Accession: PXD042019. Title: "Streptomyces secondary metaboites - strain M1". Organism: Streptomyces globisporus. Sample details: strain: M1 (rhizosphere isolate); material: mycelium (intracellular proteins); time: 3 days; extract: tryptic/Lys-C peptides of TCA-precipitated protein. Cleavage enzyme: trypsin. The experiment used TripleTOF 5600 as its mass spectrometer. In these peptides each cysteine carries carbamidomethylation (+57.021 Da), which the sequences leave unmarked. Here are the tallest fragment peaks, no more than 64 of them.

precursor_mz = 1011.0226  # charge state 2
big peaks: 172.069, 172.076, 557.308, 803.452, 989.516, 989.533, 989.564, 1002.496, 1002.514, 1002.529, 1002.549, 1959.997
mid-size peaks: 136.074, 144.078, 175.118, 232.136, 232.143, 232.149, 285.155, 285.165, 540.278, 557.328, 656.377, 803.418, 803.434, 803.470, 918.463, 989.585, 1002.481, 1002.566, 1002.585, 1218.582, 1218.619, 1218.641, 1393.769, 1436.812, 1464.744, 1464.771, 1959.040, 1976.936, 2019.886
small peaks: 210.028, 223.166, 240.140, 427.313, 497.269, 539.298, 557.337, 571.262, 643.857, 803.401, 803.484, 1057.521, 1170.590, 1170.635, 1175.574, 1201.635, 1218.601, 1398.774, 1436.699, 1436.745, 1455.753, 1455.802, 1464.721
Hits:
  (carb)-QIYTGEVLRDFVPVEGR: highly likely
Mods: carbamylation on the N-terminus
Elemental formula: C90H141N25O28
Precursor error: -3.5 ppm
Share of listed intensity explained: 28%
Bond coverage: 9 of 16
Order not fixed by the main ion series: Y3-E6, V7-R9, P13-E15
Peaks accounted for: y1 (175.12), y2 (232.14), y5 (557.31), y6 (656.38), y7 (803.43), y8 (918.46), y11²⁺ (643.86), b1 (172.07), b2 (285.16), b10 (1218.62), b12 (1464.74), y5-H2O (539.30), y5-NH3 (540.28), y10-NH3 (1170.64), y13-NH3 (1455.75), a1 (144.08), a12 (1436.75), prec-NH3²⁺ (1002.51), immonium Y (136.07)